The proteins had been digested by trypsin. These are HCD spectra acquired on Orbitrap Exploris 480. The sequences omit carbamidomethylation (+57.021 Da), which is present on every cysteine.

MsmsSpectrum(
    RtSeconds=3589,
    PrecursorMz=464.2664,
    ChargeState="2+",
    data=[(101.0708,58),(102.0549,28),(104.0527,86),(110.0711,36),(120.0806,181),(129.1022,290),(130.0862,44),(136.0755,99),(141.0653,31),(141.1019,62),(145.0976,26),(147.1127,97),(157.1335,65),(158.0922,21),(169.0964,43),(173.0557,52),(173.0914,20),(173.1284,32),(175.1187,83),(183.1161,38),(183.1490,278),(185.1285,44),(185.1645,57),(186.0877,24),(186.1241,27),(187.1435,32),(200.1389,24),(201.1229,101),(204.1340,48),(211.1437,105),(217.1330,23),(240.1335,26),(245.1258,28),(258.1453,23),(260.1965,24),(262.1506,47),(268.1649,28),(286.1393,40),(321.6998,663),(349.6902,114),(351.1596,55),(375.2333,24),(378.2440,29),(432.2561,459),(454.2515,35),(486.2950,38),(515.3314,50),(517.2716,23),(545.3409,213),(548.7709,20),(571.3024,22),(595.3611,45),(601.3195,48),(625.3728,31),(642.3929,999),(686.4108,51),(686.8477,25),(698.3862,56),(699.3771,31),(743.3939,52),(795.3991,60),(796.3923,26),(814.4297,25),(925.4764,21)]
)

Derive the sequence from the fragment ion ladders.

The precursor at m/z 464.2664 with charge 2+ has a neutral mass of 926.518 Da.

Here is the y series, read from the C-terminus and starting from water plus a proton (19.018):
y1 175.1187: +156.1009 = R
y2 262.1506: +87.0319 = S
y3 375.2333: +113.0827 = L/I
y4 432.2561: +57.0228 = G
y5 545.3409: +113.0848 = L/I
y6 642.3929: +97.0520 = P
Mass difference, last y ion to MH+: 285.13 = maybe E + R, or V + W; order not shown

Reading the b ions from the N-terminus, with a proton (1.007) as the start:
b2 173.0557: +172.0484 = maybe D + G; order not shown
b3 286.1393: +113.0836 = L/I

Reading, N- to C-terminus: <172.0484>LPLGLSR (unresolved stretches are given as masses). Leu and Ile weigh the same, so both are written L.

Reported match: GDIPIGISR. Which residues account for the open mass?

GD accounts for the 172.0484 gap (calc. 172.048).
The whole peptide comes to 926.519 Da, against 926.518 measured.

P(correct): 0.99
Identified fragments: y1 (175.1187), y2 (262.1506), y3 (375.2333), y4 (432.2561), y5 (545.3409), y6 (642.3929), y6++ (321.6998), y7++ (378.2440), b2 (173.0557), b3 (286.1393), y1-NH3 (158.0922), y2-NH3 (245.1258), a3 (258.1453), int(IS-CO) (173.1284), int(IP-CO) (183.1490), int(IS) (201.1229), int(IP) (211.1437), int(PIG) (268.1649)